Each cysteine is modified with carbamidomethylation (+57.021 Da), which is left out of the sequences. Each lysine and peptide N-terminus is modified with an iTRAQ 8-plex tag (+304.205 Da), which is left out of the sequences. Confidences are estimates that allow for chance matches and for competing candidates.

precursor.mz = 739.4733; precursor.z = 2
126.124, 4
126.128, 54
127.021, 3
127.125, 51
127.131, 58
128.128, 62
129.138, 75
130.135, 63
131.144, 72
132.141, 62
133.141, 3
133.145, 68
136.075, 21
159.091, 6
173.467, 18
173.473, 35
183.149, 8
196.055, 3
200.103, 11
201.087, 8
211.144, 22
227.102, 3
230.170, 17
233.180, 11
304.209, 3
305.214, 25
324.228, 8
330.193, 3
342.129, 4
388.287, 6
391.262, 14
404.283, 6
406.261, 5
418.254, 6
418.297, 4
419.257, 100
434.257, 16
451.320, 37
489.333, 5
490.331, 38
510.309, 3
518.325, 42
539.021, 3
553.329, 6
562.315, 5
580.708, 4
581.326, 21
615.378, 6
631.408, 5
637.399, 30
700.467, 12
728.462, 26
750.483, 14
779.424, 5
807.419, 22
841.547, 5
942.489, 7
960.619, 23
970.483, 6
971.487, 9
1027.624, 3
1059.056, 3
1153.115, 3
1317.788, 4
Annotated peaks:
  159.091 imm(W)
  305.214 cleaved tag
  324.228 int. PLI
  391.262 a1
  419.257 b1
  451.320 y1
  490.331 a2
  510.309 int. PLIW
  518.325 b2
  615.378 b3
  637.399 y2
  700.467 a4
  728.462 b4
  750.483 y3
  841.547 b5
  960.619 y5
  1027.624 b6
Ranked matches:
1) NVPLIWK - 99%
Formula: C57[13C]14H116N16[15N]2O15
Theoretical neutral mass: 1476.9278 Da
Precursor mass error: +2.9 ppm
Share of listed intensity explained: 30%
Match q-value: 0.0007
From protein: Uncharacterized membrane protein YML131W (YML131W, Q03102)
Protein positions: 340-346
Species: Saccharomyces cerevisiae
Neutral mass: 1476.932 Da

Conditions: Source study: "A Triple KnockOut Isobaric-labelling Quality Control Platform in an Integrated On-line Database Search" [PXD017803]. Source organism: Saccharomyces cerevisiae. Peptides were produced with trypsin as the protease. Spectra were acquired by HCD fragmentation.